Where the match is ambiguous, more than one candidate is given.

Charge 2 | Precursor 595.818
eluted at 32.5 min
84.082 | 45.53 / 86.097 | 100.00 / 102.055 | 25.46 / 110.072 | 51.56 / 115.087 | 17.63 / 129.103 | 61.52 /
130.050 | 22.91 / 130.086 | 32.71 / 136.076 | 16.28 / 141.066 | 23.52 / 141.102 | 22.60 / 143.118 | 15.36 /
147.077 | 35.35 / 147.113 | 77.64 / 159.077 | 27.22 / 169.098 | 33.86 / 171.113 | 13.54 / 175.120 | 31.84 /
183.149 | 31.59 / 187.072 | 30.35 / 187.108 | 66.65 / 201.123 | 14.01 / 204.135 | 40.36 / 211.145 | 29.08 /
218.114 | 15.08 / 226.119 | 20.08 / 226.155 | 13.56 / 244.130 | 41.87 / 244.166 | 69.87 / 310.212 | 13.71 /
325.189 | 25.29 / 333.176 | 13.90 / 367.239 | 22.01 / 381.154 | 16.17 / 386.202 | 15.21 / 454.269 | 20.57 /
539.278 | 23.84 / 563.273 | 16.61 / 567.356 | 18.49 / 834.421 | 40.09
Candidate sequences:
#1 IGK[Carboxymethyl]SALTEEGK	medium, 75%
Ions assigned:
84.082	immonium K-NH3
86.097	immonium L/I
102.055	immonium E
129.103	y_1-H2O
130.086	y_1-NH3
143.118	a_2
147.113	y_1
171.113	b_2
187.108	y_2-NH3
204.135	y_2
333.176	y_3
539.278	y_10^2
563.273	y_5
834.421	y_8

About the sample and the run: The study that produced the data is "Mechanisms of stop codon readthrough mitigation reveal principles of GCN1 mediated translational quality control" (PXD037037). Species in the dataset: Caenorhabditis elegans and Homo sapiens. Enzymatic digestion was performed using trypsin. Fragment spectra were generated by HCD and measured on Q Exactive HF.